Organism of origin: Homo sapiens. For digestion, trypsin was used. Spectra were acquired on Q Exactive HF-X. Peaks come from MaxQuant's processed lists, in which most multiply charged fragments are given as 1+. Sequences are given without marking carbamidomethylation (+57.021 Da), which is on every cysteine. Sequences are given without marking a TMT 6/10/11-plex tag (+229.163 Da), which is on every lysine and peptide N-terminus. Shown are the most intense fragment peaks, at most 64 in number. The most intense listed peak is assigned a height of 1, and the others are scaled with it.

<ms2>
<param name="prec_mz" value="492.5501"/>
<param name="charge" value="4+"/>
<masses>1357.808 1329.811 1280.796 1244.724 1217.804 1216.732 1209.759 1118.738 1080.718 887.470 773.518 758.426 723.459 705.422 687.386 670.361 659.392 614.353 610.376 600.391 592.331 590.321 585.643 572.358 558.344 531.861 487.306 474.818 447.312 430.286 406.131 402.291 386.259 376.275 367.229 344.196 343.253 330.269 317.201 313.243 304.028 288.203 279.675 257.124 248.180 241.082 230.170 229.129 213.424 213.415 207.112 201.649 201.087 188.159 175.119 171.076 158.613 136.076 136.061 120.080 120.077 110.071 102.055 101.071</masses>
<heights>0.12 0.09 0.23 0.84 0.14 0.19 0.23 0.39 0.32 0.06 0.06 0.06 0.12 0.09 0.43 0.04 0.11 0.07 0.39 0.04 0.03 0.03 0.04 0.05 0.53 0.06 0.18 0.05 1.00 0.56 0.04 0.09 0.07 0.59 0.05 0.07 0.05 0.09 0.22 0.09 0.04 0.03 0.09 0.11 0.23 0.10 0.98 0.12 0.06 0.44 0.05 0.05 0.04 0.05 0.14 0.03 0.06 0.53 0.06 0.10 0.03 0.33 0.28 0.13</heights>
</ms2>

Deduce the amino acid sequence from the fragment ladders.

For the precursor at m/z 492.5501 in charge state 4+, the neutral mass is 1966.171 Da.

y ions in order from the C-terminus, measured from water plus a proton (19.018):
y1 376.275: +357.257 = K(+229.16)
y2 447.312: +71.037 = A
y3 610.376: +163.064 = Y
y4 723.459: +113.083 = L/I
y5 1080.718: +357.259 = K(+229.16)
y6 1209.759: +129.041 = E
y7 1280.796: +71.037 = A
Taking the last y ion from MH+ leaves 686.38 = a gap, not read here

b series | from N-terminus | start H+ (1.007):
b1 317.201: +316.194 = S with the terminal +229.16
b2 430.286: +113.085 = L/I
b3 558.344: +128.058 = Q
b4 687.386: +129.042 = E
b5 758.426: +71.040 = A
b6 887.470: +129.044 = E
b7 1244.724: +357.254 = K(+229.16)
b8 1357.808: +113.084 = L/I
MH+ - H2O - last b ion: 591.36 = a gap, not read here

The matched sequence, SLQEAEKLYAK, has a theoretical mass of 1966.171 Da. Note that the steps do not separate L from I.

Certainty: 99%
Marked peaks:
y1	376.28
y2	447.31
y3	610.38
y4	723.46
y5	1080.72
y6	1209.76
y7	1280.80
y8^2+	705.42
b1	317.20
b2	430.29
b3	558.34
b4	687.39
b5	758.43
b6	887.47
b7	1244.72
b8	1357.81
b4-NH3	670.36
b7-NH3^2+	614.35
a2	402.29
a4	659.39
a7	1216.73
a8	1329.81
int EA	201.09
int EK	487.31
int EKL	600.39
imm Q	101.07
imm E	102.06
imm Y	136.08
intact tag	230.17